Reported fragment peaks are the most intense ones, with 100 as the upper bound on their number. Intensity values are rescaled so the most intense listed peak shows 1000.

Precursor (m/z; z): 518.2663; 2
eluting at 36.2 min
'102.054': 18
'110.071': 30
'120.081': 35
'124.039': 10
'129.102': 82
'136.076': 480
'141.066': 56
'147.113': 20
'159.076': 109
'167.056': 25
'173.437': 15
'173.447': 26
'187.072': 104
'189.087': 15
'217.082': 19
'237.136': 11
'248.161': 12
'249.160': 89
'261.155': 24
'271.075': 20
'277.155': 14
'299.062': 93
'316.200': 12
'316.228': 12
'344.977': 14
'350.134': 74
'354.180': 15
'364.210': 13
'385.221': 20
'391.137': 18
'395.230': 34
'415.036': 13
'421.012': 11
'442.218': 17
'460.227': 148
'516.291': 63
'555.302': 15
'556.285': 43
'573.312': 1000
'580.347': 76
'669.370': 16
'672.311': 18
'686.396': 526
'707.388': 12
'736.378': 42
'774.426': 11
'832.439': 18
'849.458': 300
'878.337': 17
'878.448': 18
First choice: GEYLGNNRL
ID confidence: 99%
Mass error: +3.4 ppm; Explained intensity: 74%; Residues whose order the peaks leave open: G1-E2, N6-L9
Peaks accounted for: 102.054: immonium E, 136.076: immonium Y, 159.076: a2, 187.072: b2, 249.160: internal YL-CO, 277.155: internal YL, 350.134: b3, 385.221: y3-NH3, 442.218: internal GNNR, 516.291: y4, 556.285: y5-NH3, 573.312: y5, 669.370: y6-NH3, 686.396: y6, 832.439: y7-NH3, 849.458: y7

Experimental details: The sample was prepared from Homo sapiens. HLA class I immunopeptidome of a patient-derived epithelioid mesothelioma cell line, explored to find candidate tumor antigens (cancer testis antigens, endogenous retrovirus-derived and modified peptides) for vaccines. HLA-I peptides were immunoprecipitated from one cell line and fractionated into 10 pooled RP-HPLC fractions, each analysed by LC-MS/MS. The samples were not digested with a protease. The data come from Orbitrap Fusion.